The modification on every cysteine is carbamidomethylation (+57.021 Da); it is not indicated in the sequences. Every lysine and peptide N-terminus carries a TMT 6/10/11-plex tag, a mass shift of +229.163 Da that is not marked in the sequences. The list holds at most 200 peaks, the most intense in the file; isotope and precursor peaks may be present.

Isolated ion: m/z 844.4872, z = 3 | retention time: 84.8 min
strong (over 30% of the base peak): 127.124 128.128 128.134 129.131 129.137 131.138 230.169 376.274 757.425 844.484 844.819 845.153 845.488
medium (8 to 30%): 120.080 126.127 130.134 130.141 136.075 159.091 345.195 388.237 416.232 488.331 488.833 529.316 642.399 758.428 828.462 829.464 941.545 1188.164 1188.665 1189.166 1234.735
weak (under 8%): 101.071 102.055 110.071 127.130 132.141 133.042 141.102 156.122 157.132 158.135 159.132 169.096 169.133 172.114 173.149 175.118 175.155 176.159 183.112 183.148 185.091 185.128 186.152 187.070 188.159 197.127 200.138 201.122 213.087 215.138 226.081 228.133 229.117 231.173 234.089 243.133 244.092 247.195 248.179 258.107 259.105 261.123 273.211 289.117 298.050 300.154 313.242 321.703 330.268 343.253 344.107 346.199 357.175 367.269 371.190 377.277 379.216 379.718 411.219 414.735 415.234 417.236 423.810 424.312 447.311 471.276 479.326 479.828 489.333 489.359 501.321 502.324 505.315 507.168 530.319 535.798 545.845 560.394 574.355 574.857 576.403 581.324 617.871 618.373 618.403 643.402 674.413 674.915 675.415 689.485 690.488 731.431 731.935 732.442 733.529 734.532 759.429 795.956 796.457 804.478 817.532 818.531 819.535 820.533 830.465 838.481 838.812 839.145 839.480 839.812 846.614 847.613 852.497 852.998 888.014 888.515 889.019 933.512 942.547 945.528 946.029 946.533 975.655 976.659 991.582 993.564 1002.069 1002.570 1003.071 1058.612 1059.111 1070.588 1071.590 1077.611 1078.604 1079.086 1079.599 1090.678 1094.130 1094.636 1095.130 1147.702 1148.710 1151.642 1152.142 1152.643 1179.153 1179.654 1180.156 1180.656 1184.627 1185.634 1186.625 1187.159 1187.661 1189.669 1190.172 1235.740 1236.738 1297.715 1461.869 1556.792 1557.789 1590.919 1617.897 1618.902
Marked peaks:
y1	376.274
y2	733.529
y2^2	367.269
y3	846.614
y3^2	423.810
y4	975.655
y4^2	488.331
y5	1090.678
y5^2	545.845
y6	1147.702
y6^2	574.355
y7	1234.735
y7^2	617.871
y8^2	674.413
y9	1461.869
y9^2	731.431
y10^2	795.956
y11^2	852.497
y12^2	888.014
y13^2	945.528
y14^2	1002.069
y15^2	1058.612
y16^2	1094.130
b1	345.195
b2	416.232
b3	529.316
b4	642.399
b5	757.425
b6	828.462
b7	941.545
b8	1070.588
b9	1184.627
b10	1297.715
b13	1556.792
y4-18^2	479.326
y14-17^2	993.564
a2	388.237
a3	501.321
parent-18^3	838.481
parent-17^3	838.812
parent^3	844.484
internal-AI-28	157.132
internal-LS-18	183.112
internal-AI	185.128
internal-DA	187.070
internal-NL-28	200.138
internal-LS	201.122
internal-LE-28	215.138
internal-EN-18	226.081
internal-NL	228.133
internal-LD	229.117
internal-LE	243.133
internal-EN	244.092
internal-LDA	300.154
internal-LEN	357.175
immonium E	102.055
cleaved tag	230.169
tag reporter	126.127
tag reporter	127.124
tag reporter	127.130
tag reporter	128.128
tag reporter	128.134
tag reporter	129.131
tag reporter	129.137
tag reporter	130.134
tag reporter	130.141
tag reporter	131.138
tag reporter M+1	132.141
cleaved tag M+1	231.173
b1 M+1	346.199
y1 M+1	377.277
b2 M+1	417.236
y3^2 M+1	424.312
y4-18^2 M+1	479.828
y4^2 M+1	488.833
y4^2 M+2	489.333
a3 M+1	502.324
b3 M+1	530.319
y6^2 M+1	574.857
y7^2 M+1	618.373
b4 M+1	643.402
y8^2 M+1	674.915
y8^2 M+2	675.415
y9^2 M+1	731.935
y9^2 M+2	732.442
y2 M+1	734.532
b5 M+1	758.428
b5 M+2	759.429
y10^2 M+1	796.457
b6 M+1	829.464
b6 M+2	830.465
parent-17^3 M+1	839.145
parent-17^3 M+2	839.480
parent-17^3 M+3	839.812
parent^3 M+1	844.819
parent^3 M+2	845.153
parent^3 M+3	845.488
y3 M+1	847.613
y11^2 M+1	852.998
y12^2 M+1	888.515
y12^2 M+2	889.019
b7 M+1	942.547
y13^2 M+1	946.029
y13^2 M+2	946.533
y4 M+1	976.659
y14^2 M+1	1002.570
y14^2 M+2	1003.071
y15^2 M+1	1059.111
b8 M+1	1071.590
y16^2 M+1	1094.636
y16^2 M+2	1095.130
y6 M+1	1148.710
b9 M+1	1185.634
y7 M+1	1235.740
y7 M+2	1236.738
b13 M+1	1557.789
Possible identities: {"DAILDALENLSGDELKK": "99%"}
Error: -2.6 ppm | Matched intensity: 84% | Bonds covered: 16 of 16 | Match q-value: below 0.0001 | Protein: Apoptosis-associated speck-like protein containing a CARD (Pycard, Q9EPB4) | Order not shown by the fragments: none

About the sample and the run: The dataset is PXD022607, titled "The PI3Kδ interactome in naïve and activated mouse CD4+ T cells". This sample is of Mus musculus origin. Streptavidin pull-down of p110δ-AviTag or control from lysates; in-gel trypsin digestion; TMT10plex labelling; high-pH reversed-phase fractionation; nLC-MS/MS on Q Exactive Plus with HCD. Conditions of this sample: material: CD4+ T cell blasts; extract: streptavidin affinity purification; mixed: p110δ-AviTag vs control pull-down, unstimulated vs TCR-stimulated. Digested with trypsin. Mass spectrometer Q Exactive Plus, fragmentation HCD.